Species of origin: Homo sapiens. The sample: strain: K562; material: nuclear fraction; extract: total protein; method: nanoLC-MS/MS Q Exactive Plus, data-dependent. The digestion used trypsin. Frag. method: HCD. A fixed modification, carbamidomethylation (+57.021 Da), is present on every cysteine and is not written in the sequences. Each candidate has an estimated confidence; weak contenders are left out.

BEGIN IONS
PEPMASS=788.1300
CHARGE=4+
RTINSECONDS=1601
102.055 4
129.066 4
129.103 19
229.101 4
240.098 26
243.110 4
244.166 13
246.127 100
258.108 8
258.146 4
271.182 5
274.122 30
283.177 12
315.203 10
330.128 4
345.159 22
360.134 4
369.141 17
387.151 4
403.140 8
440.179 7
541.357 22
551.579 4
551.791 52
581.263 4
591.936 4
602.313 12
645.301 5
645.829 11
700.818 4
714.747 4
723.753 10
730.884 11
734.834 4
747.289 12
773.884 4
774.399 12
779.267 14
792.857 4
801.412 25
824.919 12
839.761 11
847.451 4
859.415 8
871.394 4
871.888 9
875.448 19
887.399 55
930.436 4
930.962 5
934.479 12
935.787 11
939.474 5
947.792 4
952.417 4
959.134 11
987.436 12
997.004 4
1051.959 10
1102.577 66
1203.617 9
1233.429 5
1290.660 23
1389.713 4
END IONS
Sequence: CIACQNPGKQN[Deamidated]QTTSAVSTPASSETSKAPK
Confidence in the match: 40%
Could also be: CIACQNPGKQNQTTSAVSTPASSETSKAPK via the M+1 peak - 40%; CIACQNPGKQ[Deamidated]NQTTSAVSTPASSETSKAPK - 10%; CIACQNPGKQNQ[Deamidated]TTSAVSTPASSETSKAPK - 5%
Protein match: E3 SUMO-protein ligase RanBP2 (RANBP2, P49792)
Precursor neutral mass: 3148.491 Da
Matched peaks (best match):
  246.127 a2
  1102.577 y11
  551.791 y11²⁺
  274.122 b2
  1290.660 y13
  345.159 b3
  129.103 y1-H2O
  875.448 y18²⁺
  244.166 y2
  934.479 y9
  824.919 y17²⁺
  747.289 b6
  283.177 int PGK
  602.313 y12²⁺
  774.399 y16²⁺
  730.884 y15²⁺
  645.829 y13²⁺
  935.787 y27³⁺
  839.761 y25³⁺
  315.203 y3
  1203.617 y12
  871.888 b16-H2O²⁺
  403.140 int CQN
  939.474 y19²⁺
  930.962 y19-NH3²⁺
  243.110 int QN
  102.055 E immonium
  930.436 b17²⁺
  997.004 y20²⁺
  792.857 b14-H2O²⁺
  847.451 y8
  1389.713 y14
  700.818 b12²⁺
  360.134 int ACQ
  258.146 int SAV